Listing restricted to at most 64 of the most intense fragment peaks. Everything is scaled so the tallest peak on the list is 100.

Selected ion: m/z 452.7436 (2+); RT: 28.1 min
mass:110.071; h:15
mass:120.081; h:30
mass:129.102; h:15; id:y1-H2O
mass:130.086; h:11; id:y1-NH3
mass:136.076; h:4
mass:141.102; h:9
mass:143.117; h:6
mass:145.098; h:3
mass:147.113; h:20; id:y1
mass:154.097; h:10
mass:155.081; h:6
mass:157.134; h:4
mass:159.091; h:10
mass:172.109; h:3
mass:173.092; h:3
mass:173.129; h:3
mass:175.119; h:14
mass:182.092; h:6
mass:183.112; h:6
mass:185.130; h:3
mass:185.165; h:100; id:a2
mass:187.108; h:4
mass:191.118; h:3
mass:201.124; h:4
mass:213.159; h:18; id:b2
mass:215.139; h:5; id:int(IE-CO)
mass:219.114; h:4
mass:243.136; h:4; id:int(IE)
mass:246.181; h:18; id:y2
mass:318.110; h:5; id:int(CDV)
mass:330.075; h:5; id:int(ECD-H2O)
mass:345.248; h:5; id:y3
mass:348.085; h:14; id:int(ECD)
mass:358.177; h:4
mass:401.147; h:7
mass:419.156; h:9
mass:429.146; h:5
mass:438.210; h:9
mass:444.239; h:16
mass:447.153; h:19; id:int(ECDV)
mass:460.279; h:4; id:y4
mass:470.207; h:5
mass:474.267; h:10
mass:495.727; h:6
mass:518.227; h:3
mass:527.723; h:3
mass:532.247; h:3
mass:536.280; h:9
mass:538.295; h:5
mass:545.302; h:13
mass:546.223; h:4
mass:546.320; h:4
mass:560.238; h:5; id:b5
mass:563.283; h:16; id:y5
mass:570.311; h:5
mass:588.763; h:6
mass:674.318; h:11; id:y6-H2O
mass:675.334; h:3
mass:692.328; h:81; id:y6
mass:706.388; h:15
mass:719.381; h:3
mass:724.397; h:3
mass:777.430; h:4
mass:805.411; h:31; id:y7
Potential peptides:
1. VIECDVVK (0.99)
PTMs: none
Formula: C39H69N9O13S
Calculated mass: 903.4736 Da
Intensity explained: 56%
Cleavages seen: 7 of 7
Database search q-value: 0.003
Order taken from the database: none

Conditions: Species listed for the study: Homo sapiens and Mus musculus. Experimental condition: strain: C57BL/6; material: cerebellum; genotype: wild type; extract: whole tissue lysate (8 M urea); method: Orbitrap Exploris 480. Cleavage enzyme: trypsin. MS2 fragmentation method: HCD.